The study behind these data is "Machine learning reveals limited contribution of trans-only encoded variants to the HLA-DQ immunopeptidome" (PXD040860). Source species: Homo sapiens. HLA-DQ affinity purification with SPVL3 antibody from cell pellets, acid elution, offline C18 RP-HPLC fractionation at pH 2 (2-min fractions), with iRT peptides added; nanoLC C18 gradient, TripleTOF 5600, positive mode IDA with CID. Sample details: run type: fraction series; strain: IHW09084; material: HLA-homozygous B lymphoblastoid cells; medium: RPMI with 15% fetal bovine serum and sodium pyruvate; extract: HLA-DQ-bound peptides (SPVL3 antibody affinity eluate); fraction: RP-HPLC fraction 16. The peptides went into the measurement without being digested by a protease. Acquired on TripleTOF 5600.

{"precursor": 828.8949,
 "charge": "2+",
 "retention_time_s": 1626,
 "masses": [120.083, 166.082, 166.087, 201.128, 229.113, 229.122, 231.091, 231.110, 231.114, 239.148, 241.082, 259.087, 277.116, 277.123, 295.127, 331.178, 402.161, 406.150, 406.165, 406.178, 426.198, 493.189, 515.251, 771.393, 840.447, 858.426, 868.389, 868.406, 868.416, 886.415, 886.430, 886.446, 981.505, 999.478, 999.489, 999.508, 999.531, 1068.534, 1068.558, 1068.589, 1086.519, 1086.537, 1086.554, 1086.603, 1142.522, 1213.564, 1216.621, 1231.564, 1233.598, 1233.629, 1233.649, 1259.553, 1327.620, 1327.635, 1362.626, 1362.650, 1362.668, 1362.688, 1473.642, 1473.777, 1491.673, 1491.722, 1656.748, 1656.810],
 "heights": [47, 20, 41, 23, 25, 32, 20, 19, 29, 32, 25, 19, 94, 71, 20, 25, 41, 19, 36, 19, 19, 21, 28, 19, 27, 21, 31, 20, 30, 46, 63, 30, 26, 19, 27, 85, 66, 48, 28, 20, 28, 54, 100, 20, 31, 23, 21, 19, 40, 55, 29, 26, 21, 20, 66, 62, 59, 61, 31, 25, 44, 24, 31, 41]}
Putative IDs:
  LDTNADKQLSFEEF (confidence 99%)
PTMs: none; Formula: C73H109N17O27; Calculated mass: 1655.7679 Da; Precursor error: +4.4 ppm; Explained intensity: 41%; Backbone bonds with an ion: 10 of 13; From protein: Protein S100-A9 (S100A9, P06702)
Peak identities:
mz,ion
277.116,y2-H2O
999.508,b9
886.430,b8
1362.650,b12
1086.537,b10
1068.534,b10-H2O
120.083,F immonium
1491.673,b13
166.087,y1
402.161,int DTNA
1233.598,b11
406.165,y3-H2O
229.122,b2
1142.522,y9
868.416,b8-H2O
515.251,b5
981.505,b9-H2O
1213.564,y10
858.426,a8
493.189,int SFEE
1327.620,y11
295.127,y2
426.198,b4-H2O